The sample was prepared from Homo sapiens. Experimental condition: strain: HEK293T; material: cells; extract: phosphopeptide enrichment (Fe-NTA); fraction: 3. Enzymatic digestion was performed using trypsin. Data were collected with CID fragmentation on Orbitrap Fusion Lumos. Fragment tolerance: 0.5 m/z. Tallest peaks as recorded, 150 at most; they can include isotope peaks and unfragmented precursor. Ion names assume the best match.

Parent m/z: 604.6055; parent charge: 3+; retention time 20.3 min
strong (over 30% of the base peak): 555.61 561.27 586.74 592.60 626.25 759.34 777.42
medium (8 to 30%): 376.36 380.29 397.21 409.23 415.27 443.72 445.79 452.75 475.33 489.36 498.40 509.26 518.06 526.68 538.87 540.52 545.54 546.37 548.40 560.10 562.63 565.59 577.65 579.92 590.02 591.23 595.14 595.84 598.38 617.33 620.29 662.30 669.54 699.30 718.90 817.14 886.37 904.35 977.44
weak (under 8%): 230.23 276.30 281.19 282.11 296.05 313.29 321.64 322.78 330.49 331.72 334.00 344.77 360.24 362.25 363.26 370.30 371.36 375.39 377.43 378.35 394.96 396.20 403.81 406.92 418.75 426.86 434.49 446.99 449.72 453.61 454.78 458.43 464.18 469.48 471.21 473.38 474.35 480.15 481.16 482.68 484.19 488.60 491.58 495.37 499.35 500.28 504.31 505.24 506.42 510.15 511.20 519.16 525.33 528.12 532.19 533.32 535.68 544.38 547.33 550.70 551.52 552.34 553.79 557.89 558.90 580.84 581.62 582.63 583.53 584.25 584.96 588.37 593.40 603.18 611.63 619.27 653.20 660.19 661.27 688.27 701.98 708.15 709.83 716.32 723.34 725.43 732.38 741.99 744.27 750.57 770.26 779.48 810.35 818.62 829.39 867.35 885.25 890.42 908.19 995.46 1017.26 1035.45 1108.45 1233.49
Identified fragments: y3 at 363.26, y4 at 464.18, y5 at 561.27, y6 at 662.30, y7 at 777.42, y9 at 995.46, y9²⁺ at 498.40, y10²⁺ at 562.63, b1 at 397.21, b3 at 591.23, b4 at 688.27, b5 at 817.14, b6 at 904.35, b7 at 1035.45, b7²⁺ at 518.06, b9²⁺ at 626.25, y7-H2O²⁺ at 380.29, y8-H2O²⁺ at 445.79, y9-H2O²⁺ at 489.36, y13-H2O²⁺ at 699.30, b6-H2O at 886.37, b7-H2O²⁺ at 509.26, b8-H3PO4²⁺ at 526.68, b9-H2O²⁺ at 617.33
Peptide call: (+229.16)-S(+79.97)PPPESMDTPTSTR, probability 99%
From protein: Proliferation marker protein Ki-67 (MKI67, P46013) | Taxon: Homo sapiens | Observed mass: 1810.795 Da | Order taken from the database: S12-R14